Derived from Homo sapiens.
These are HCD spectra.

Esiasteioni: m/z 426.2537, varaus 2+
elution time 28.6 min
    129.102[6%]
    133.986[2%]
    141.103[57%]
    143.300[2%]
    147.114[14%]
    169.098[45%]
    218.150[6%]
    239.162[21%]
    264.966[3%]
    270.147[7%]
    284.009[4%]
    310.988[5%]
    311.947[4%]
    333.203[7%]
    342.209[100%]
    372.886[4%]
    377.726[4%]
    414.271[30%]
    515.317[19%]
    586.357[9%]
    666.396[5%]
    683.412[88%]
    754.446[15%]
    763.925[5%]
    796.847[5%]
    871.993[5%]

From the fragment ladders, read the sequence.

The precursor is at m/z 426.2537, its charge is 2+, and its neutral mass is 850.493 Da.

y series, read from the C-terminus, starting from water plus a proton (19.018):
y1 147.114: +128.096 = K
y2 218.150: +71.036 = A
y4 414.271: +196.121 = a gap that could be P + V
y5 515.317: +101.046 = T
y6 586.357: +71.040 = A
y7 683.412: +97.055 = P
y8 754.446: +71.034 = A
Last y ion to whole peptide (MH+): 97.05 = P

Reading, N- to C-terminus: PAPAT{196.121}AK (unresolved stretches are given as masses).

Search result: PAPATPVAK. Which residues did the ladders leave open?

The gap of 196.121 is PV, calculated 196.121.
Its calculated mass is 850.491 Da, and the precursor gives 850.493.

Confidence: secure, 99%
What each peak is: 129.102 = y(1)-H2O, 141.103 = a(2), 147.114 = y(1), 169.098 = b(2), 218.150 = y(2), 270.147 = int. PAT, 333.203 = y(7)-H2O^2+, 342.209 = y(7)^2+, 377.726 = y(8)^2+, 414.271 = y(4), 515.317 = y(5), 586.357 = y(6), 683.412 = y(7), 754.446 = y(8)